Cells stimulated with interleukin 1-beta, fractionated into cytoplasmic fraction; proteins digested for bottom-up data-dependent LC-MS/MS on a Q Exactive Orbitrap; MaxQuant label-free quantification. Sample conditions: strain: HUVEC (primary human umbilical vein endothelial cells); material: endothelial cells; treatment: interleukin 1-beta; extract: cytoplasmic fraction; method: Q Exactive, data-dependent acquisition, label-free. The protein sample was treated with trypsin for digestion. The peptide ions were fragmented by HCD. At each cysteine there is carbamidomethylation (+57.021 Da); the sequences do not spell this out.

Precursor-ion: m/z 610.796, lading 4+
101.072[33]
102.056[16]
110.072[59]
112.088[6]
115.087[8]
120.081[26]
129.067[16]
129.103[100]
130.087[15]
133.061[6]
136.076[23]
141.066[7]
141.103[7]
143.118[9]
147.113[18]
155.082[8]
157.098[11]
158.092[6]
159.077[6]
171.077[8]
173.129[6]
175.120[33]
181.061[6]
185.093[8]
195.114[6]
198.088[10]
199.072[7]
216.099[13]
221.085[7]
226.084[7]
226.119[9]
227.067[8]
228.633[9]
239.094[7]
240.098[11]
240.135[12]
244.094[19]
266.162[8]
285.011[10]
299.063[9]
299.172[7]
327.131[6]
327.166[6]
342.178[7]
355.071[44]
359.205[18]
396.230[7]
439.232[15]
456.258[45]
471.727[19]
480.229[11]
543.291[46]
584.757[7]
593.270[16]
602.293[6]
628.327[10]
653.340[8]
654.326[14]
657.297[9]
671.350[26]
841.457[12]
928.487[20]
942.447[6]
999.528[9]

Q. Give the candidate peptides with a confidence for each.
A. HKFQSQADQDQQASGLQSPPSR
Confidence: 98%

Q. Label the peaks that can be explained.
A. y1 at 175.12, y3 at 359.21, y4 at 456.26, y4^2 at 228.63, y5 at 543.29, y6 at 671.35, y8 at 841.46, y9 at 928.49, y10 at 999.53, b2 at 266.16, b5 at 628.33, b8 at 942.45, b8^2 at 471.73, b10^2 at 593.27, b11^2 at 657.30, y1-NH3 at 158.09, y3-NH3 at 342.18, y4-NH3 at 439.23, y6-H2O at 653.34, y6-NH3 at 654.33, b10-NH3^2 at 584.76, int. AS-H2O at 141.07, int. SP-CO at 157.10, int. AS at 159.08, int. SP at 185.09, int. PP at 195.11, int. QS-H2O at 198.09, int. QS at 216.10, int. DQ at 244.09, int. GLQ at 299.17, imm(Q) at 101.07, imm(H) at 110.07, imm(R-NH3) at 112.09, imm(F) at 120.08